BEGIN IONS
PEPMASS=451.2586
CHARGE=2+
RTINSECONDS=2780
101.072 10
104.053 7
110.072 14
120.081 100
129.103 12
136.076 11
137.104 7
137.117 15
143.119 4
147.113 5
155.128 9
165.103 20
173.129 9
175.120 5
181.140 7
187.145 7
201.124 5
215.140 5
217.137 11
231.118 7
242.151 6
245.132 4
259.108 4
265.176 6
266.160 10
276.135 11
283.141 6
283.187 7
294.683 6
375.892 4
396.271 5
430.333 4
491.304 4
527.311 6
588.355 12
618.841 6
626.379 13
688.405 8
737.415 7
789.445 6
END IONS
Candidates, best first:
1) FQVMIQK(+8), firm
Modifications: a heavy SILAC label on K7; Theoretical neutral mass: 900.4983 Da; Error: +4.9 ppm; Source protein: Trafficking protein particle complex subunit 6B (TRAPPC6B, Q86SZ2); Residues: 151-157; Measured neutral mass: 900.503 Da; Order not shown by the fragments: F1-Q2
Fragment matches: 155.128 (y1) | 283.187 (y2) | 396.271 (y3) | 527.311 (y4) | 626.379 (y5) | 276.135 (b2) | 137.117 (y1-18) | 265.176 (y2-18) | 266.160 (y2-17) | 737.415 (y6-17) | 259.108 (b2-17) | 217.137 (internal MI-28) | 231.118 (internal VM) | 242.151 (internal IQ) | 245.132 (internal MI) | 101.072 (Q immonium) | 104.053 (M immonium) | 120.081 (F immonium)

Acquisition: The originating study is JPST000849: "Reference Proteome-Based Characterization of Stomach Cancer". Organism of origin: Homo sapiens. The sample: strain: SNU-16; material: cells; health: stomach cancer; fraction: fraction 6. Proteolytic enzyme: trypsin. Fragment spectra were generated by HCD and measured on Q Exactive.